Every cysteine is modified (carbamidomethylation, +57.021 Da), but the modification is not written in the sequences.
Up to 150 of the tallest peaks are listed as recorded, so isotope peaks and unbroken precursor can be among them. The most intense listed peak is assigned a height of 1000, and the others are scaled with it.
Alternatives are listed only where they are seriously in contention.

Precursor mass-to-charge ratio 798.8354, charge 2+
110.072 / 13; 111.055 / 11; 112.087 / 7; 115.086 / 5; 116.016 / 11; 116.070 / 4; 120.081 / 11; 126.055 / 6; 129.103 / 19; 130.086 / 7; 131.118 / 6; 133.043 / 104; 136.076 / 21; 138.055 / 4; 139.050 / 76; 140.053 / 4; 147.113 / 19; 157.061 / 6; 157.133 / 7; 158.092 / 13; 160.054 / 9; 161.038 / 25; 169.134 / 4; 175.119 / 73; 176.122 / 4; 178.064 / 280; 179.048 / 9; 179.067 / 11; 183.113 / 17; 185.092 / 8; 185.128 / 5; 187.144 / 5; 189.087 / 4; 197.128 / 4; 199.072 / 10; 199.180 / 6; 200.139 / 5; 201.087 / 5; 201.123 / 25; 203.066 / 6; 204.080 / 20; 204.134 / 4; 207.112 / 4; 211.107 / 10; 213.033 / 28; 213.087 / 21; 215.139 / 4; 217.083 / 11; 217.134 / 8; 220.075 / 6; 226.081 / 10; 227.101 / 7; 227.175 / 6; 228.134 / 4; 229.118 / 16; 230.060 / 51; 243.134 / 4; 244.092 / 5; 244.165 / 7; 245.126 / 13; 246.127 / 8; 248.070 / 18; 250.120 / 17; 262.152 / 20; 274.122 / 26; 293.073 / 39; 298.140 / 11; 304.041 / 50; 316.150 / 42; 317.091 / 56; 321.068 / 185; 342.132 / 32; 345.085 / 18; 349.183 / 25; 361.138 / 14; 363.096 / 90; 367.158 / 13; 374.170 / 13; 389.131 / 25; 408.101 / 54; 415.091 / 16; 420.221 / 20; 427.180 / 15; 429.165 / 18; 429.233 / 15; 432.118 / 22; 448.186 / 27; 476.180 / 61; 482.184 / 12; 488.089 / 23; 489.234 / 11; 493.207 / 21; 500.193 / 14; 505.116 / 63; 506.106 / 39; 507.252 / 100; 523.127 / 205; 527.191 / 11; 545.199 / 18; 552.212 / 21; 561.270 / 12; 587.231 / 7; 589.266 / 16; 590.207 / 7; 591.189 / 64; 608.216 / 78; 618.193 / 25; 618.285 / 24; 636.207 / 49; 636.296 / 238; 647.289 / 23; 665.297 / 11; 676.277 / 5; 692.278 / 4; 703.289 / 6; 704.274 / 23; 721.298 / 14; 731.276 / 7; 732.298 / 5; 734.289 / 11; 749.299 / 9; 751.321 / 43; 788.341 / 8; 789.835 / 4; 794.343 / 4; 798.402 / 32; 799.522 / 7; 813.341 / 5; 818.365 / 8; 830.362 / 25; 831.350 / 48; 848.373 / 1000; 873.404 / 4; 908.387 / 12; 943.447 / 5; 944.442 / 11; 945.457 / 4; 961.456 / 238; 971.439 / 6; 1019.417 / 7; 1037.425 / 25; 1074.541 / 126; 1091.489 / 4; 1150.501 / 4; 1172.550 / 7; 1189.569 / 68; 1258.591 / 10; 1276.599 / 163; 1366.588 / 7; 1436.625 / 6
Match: CCSDLLPDESASSR
Confidence in the match: firm
PTMs: only the fixed ones
Elemental formula: C61H101N19O27S2
Precursor error: +0.4 ppm
Cleavages seen: 13 of 13
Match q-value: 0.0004
Residues whose order the peaks leave open: none
Fragment matches: 112.087 R-NH3 immonium | 133.043 a1 | 158.092 y1-NH3 | 175.119 y1 | 176.122 y1 isotope | 185.092 int(PD-CO) | 189.087 int(ES-CO) | 199.072 int(ES-H2O) | 199.180 int(LL-CO) | 201.123 int(DL-CO) | 203.066 int(SD) | 213.087 int(PD) | 217.083 int(ES) | 220.075 int(CS-CO) | 227.175 int(LL) | 229.118 int(DL) | 230.060 int(CS-H2O) | 245.126 y2-NH3 | 248.070 int(CS) | 262.152 y2 | 293.073 a2 | 298.140 int(SDL-H2O) | 316.150 int(SDL) | 321.068 b2 | 342.132 int(PDE) | 345.085 int(CSD-H2O) | 349.183 y3 | 363.096 int(CSD) | 367.158 y7-H2O++ | 408.101 b3 | 420.221 y4 | 429.233 int(SDLL) | 476.180 int(CSDL) | 505.116 b4-H2O | 507.252 y5 | 523.127 b4 | 587.231 int(PDESAS) | 608.216 a5 | 618.285 y6-H2O | 636.207 b5 | 636.296 y6 | 721.298 a6 | 734.289 y7-NH3 | 749.299 b6 | 751.321 y7 | 789.835 prec-H2O++ | 830.362 y8-H2O | 831.350 y8-NH3 | 848.373 y8 | 943.447 y9-H2O | 961.456 y9 | 1074.541 y10 | 1172.550 y11-NH3 | 1189.569 y11 | 1258.591 y12-H2O | 1276.599 y12 | 1436.625 y13

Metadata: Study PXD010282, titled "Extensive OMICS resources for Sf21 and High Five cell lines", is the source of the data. The study covers Spodoptera frugiperda and Trichoplusia ni. Sample conditions: strain: Sf21; material: cells; extract: tryptic peptides, high pH reversed-phase prefractionated; method: MaxQuant Andromeda peak list, HCD FTMS. Proteolysis was carried out with trypsin. Fragment peaks have been charge-reduced to 1+ wherever their charge could be determined.